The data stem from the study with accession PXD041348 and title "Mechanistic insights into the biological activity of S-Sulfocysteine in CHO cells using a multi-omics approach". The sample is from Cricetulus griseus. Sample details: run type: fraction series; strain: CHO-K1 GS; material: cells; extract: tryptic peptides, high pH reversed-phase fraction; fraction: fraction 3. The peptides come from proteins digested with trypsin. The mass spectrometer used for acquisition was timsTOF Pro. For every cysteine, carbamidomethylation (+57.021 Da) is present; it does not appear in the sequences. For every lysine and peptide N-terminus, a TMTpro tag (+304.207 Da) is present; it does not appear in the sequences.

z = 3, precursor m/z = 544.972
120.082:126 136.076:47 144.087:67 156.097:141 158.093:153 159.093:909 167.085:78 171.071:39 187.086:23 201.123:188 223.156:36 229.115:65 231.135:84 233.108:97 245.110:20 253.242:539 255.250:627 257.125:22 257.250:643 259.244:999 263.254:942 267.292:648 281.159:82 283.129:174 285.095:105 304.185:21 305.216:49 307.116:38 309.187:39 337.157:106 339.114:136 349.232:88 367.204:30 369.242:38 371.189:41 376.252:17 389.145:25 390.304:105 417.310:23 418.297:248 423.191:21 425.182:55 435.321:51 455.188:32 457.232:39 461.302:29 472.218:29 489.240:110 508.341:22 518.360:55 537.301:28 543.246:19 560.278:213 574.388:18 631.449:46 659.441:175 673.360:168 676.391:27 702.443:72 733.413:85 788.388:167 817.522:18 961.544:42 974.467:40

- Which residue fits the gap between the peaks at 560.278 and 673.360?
  The gap comes to 113.082. The residue that fits is leucine or isoleucine (L/I), residue mass 113.084.

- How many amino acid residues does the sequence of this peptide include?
  Residues: 11.

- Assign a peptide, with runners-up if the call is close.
  LQLWDIAGQER
How sure: confident
Lower-ranked matches: nothing close

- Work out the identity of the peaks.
  - y1-NH3, 158.093
- imm(W), 159.093
- internal-AGQ, 257.125
- intact tag, 305.216
- a1, 390.304
- b1, 418.297
- y4-NH3, 472.218
- y4, 489.240
- a2, 518.360
- y5-NH3, 543.246
- y5, 560.278
- a3, 631.449
- b3, 659.441
- y6, 673.360
- y7, 788.388
- y8, 974.467

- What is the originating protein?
  Ras-related protein Rab (Rab32, G3I7B3), residues 75 to 85 (other genes whose proteins hold it: 2).

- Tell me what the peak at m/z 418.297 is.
  The signal at m/z 418.297 is annotated b1: the first residue (L), charge 1+.